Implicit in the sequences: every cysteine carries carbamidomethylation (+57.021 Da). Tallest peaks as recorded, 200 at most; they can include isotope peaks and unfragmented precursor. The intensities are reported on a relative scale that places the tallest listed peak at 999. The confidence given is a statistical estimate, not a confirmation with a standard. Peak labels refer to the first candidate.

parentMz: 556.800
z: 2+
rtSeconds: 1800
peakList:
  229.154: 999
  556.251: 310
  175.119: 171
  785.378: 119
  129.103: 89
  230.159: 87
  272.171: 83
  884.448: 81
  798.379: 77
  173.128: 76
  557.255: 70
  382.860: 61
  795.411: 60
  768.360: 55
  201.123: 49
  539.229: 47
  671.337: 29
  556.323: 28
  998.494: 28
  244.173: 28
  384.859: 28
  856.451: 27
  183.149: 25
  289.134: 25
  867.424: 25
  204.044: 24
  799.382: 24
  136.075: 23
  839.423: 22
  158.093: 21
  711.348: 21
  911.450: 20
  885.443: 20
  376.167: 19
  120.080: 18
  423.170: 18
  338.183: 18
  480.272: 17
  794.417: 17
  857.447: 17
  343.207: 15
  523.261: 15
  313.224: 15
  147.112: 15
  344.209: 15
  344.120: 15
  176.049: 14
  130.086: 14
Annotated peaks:
229.154 y2
230.159 y2 13C
313.224 b3
344.120 int. DNN
671.337 b6
768.360 b7-NH3
785.378 b7
856.451 a8
857.447 a8 13C
867.424 b8-NH3
884.448 b8
Shortlist:
1. KLAEDNNVPL: medium

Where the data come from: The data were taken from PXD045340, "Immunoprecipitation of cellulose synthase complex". The sample was taken from Arabidopsis thaliana. Sample conditions: material: seedlings; genotype: expressing LTi6b-GFP; treatment: control bait LTi6b-GFP; time: 10 days old; extract: GFP-Trap immunoprecipitation, on-bead trypsin digest. Protein cleavage by trypsin. How were the spectra acquired? On Q Exactive, using HCD.